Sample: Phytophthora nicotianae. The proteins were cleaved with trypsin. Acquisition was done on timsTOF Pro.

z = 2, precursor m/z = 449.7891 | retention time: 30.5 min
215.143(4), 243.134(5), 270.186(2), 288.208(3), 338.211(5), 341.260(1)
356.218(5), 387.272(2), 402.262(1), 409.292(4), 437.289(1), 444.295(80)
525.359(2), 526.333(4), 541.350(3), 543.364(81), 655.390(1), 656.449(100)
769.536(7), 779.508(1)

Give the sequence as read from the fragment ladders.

Precursor neutral mass is 897.564 Da (m/z 449.7891, charge state 2+).

We read the y series from the C-terminus, starting from water plus a proton (19.018):
y2 288.208: +269.190 = a gap that fits L/I + R (order open)
y3 387.272: +99.064 = V
y4 444.295: +57.023 = G
y5 543.364: +99.069 = V
y6 656.449: +113.085 = L/I
y7 769.536: +113.087 = L/I
Interval from the last y ion to the full peptide (MH+): 129.03 = E

b ladder from the N-terminus, baseline proton = 1.007:
b2 243.134: +242.127 = a gap that fits E + L/I, or K + N (order open)
b3 356.218: +113.084 = L/I

From these steps alone: ELLVGV<269.190>. Mass does not tell L from I, so L stands for either.

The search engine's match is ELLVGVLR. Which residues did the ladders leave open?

269.190: LR, 269.185 by calculation
Whole peptide: calculated 897.565 Da, measured 897.564.

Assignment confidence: 99%
Fragment ions: a(2) = 215.143 | b(2) = 243.134 | y(2) = 288.208 | b(3)-18 = 338.211 | b(3) = 356.218 | y(3) = 387.272 | y(4) = 444.295 | y(5)-17 = 526.333 | y(5) = 543.364 | y(6) = 656.449 | y(7) = 769.536